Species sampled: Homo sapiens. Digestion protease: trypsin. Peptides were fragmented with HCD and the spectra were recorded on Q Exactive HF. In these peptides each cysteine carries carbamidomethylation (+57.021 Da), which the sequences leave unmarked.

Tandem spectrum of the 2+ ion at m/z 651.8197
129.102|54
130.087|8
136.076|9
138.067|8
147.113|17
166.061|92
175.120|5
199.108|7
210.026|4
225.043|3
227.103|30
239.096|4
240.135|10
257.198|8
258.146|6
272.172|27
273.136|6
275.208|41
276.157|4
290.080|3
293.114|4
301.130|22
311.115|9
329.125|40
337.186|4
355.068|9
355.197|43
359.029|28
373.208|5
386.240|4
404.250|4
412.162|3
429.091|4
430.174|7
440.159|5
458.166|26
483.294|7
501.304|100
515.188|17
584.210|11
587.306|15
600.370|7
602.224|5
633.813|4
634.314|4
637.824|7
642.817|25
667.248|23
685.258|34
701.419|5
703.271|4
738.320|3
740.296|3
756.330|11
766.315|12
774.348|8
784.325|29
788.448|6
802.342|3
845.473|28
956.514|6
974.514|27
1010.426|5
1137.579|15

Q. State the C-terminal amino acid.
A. K, lysine.

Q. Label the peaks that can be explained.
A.
  147.113 y(1) +K
  275.208 y(2) +K
  404.250 y(3) +E
  501.304 y(4) +P
  600.370 y(5) +V
  701.419 y(6) +T
  788.448 y(7) +S
  845.473 y(8) +G
  974.514 y(9) +E
  1137.579 y(10) +Y
  166.061 b(1) +[Formyl]-H
  329.125 b(2) +Y
  458.166 b(3) +E
  515.188 b(4) +G
  602.224 b(5) +S
  703.271 b(6) +T
  802.342 b(7) +V
  129.102 y(1)-H2O
  130.087 y(1)-NH3
  257.198 y(2)-H2O
  386.240 y(3)-H2O
  483.294 y(4)-H2O
  956.514 y(9)-H2O
  311.115 b(2)-H2O
  440.159 b(3)-H2O
  584.210 b(5)-H2O
  685.258 b(6)-H2O
  784.325 b(7)-H2O
  1010.426 b(9)-H2O
  138.067 a(1)
  301.130 a(2)
  430.174 a(3)
  642.817 p-H2O²⁺
  199.108 int(PE-CO)
  227.103 int(PE)
  240.135 int(EK-H2O)
  258.146 int(EK)
  293.114 int(YE)
  337.186 int(PEK-H2O)
  355.197 int(PEK)
  136.076 imm Y

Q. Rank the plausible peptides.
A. [Formyl]-HYEGSTVPEKK
Match probability: 90%
Could also be: nothing close

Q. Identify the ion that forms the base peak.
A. m/z 501.304 is labelled y(4), which refers to the last 4 residues (PEKK), charge 1+.

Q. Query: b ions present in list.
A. b1, b2, b3, b4, b5, b6 and b7.